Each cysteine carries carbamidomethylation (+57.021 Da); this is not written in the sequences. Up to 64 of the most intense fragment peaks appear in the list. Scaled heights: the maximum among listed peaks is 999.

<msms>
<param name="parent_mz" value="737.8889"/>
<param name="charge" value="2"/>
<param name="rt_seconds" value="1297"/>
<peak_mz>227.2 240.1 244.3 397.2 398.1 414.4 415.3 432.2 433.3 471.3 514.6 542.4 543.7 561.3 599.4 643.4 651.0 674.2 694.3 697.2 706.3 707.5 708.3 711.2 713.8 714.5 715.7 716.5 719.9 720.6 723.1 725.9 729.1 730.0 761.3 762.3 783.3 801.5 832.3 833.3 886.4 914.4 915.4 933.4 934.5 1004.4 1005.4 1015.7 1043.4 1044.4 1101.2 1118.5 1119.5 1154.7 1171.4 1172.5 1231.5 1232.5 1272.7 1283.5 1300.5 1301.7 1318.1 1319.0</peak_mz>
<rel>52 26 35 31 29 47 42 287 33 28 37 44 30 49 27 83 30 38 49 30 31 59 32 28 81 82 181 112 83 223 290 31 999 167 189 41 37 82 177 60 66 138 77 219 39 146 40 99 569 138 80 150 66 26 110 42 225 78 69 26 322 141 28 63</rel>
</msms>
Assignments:
y3 +QER 432.2
y4 +E 561.3
y5 +L 674.2
y6 +S 761.3
y7 +A 832.3
y8 +T 933.4
y9 +A 1004.4
y10 +N 1118.5
y11 +L 1231.5
y12++ +R 694.3
b4 471.3
b5 +A 542.4
b6 +T 643.4
b7 +A 714.5
b8 +S 801.5
b9 +L 914.4
b10 +E 1043.4
b11 +Q 1171.4
b12 +E 1300.5
b2-NH3 227.2
b7-NH3 697.2
b8-H2O 783.3
b12-NH3 1283.5
a12 1272.7
precursor-H2O++ 729.1
y3 13C 433.3
y6 13C 762.3
y7 13C 833.3
y8 13C 934.5
y9 13C 1005.4
b10 13C 1044.4
y10 13C 1119.5
b11 13C 1172.5
y11 13C 1232.5
b12 13C 1301.7
Sequence: SRLNATASLEQER
Match probability: 0.99
Modifications: none | Chemical formula: C59H103N21O23 | Calculated monoisotopic mass: 1473.7536 Da | Explained intensity: 70% | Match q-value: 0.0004 | Protein: Wolframin (WFS1, O76024) | Protein's organism: Homo sapiens | Precursor neutral mass: 1473.763 Da | Order not fixed by the main ion series: none

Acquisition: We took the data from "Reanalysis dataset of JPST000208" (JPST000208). The sample is from Homo sapiens. Conditions of this sample: material: cultured cells; health: colorectal cancer; mixed cell lines: SW480 (non-metastatic) and SW620 (metastatic). The proteins had been digested by trypsin. These spectra were measured on LTQ Orbitrap Velos. The fragment scans are low resolution (about ±0.5 m/z).